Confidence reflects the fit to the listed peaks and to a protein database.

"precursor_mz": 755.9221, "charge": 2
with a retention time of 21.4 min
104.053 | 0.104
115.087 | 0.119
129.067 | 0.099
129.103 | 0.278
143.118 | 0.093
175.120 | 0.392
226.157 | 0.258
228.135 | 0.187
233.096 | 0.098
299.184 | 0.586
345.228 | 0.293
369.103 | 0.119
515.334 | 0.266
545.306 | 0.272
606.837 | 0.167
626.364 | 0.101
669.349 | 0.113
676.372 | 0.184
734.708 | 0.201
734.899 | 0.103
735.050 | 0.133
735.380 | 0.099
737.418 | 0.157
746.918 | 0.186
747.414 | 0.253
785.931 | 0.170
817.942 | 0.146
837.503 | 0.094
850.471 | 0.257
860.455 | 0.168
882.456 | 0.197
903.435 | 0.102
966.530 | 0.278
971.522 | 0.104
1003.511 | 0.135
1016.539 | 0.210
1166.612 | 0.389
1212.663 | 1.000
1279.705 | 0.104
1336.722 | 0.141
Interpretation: AARPVGVSVEAELGR
Assignment confidence: 99%
Next best: none in contention
Precursor mass error: +2.2 ppm | Intensity explained: 58% | Backbone bonds with an ion: 8 of 14 | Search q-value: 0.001 | Specificity: one end was not made by the enzyme | Residues whose order the peaks leave open: A1-R3, P4-V5, G6-V7, S8-V9, A11-E12
Explained peaks: 115.09 [a2]; 175.12 [y1]; 299.18 [b3]; 345.23 [y3]; 545.31 [y5]; 606.84 [y12++]; 676.37 [y13-NH3++]; 746.92 [precursor-H2O++]; 747.41 [precursor-NH3++]; 837.50 [b9]; 860.46 [y8]; 966.53 [b10]; 1016.54 [y10]; 1166.61 [b12]; 1212.66 [y12]; 1279.71 [b13]; 1336.72 [b14]

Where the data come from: The biological source of the sample is Desulfofundulus sp. TPOSR. Proteins were cut into peptides with trypsin. MS instrument: Orbitrap Exploris 480 | fragmentation: HCD.